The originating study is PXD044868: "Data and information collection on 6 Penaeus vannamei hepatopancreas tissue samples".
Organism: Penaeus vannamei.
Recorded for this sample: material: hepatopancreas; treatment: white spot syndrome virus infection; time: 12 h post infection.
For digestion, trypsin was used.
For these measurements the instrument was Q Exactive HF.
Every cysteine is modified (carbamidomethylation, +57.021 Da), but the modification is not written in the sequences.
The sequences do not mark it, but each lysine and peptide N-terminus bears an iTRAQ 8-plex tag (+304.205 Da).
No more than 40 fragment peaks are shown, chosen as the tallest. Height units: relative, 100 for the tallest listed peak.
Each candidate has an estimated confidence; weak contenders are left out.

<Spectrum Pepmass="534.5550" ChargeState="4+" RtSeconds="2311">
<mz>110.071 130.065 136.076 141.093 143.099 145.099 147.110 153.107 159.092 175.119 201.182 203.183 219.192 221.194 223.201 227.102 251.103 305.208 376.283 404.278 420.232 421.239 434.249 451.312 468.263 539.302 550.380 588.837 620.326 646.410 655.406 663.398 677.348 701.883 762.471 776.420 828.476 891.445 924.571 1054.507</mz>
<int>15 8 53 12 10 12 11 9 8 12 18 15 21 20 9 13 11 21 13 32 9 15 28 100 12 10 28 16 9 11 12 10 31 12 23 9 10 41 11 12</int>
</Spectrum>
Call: VEISPEVGVEHGFK, 99%
Mods: only the fixed ones
Calculated mass: 2134.1884 Da
Precursor mass error: +1.2 ppm
Explained intensity: 32%
Protein's organism: Penaeus vannamei
Order taken from the database: E2-I3, P5-E6, G8-H11, G12-F13
What each peak is: y1 451.31; y3 655.41; y7++ 539.30; y8++ 588.84; y10++ 701.88; y10+++ 468.26; b1 404.28; b3 646.41; a1 376.28; immonium H 110.07